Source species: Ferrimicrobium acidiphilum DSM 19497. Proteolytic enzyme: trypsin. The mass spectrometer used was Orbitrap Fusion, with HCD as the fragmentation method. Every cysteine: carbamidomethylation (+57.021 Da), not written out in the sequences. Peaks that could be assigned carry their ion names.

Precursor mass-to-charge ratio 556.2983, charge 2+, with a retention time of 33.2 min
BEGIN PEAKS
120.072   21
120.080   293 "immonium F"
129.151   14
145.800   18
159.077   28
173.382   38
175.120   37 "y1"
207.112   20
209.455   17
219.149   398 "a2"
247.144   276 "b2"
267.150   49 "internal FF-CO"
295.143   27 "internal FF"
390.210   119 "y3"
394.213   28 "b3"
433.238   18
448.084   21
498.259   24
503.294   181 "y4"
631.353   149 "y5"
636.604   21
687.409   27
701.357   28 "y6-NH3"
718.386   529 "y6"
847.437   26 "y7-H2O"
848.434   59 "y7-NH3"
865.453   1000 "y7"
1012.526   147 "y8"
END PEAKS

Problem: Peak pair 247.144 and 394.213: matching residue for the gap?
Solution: A difference of 147.069 is observed; it matches phenylalanine (F), residue mass 147.068.

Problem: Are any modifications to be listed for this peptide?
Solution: No, there is none to report.

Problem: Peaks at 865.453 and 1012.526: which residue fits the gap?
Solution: Between the peaks lies a gap of 147.073, matching phenylalanine (F), for which the residue mass is 147.068.

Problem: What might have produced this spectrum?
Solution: VFFSQLTNR
Certainty: firm, 99%

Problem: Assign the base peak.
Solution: That peak, m/z 865.453, is y7: the last 7 residues (FSQLTNR), charge 1+.

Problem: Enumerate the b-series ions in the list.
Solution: b2 and b3.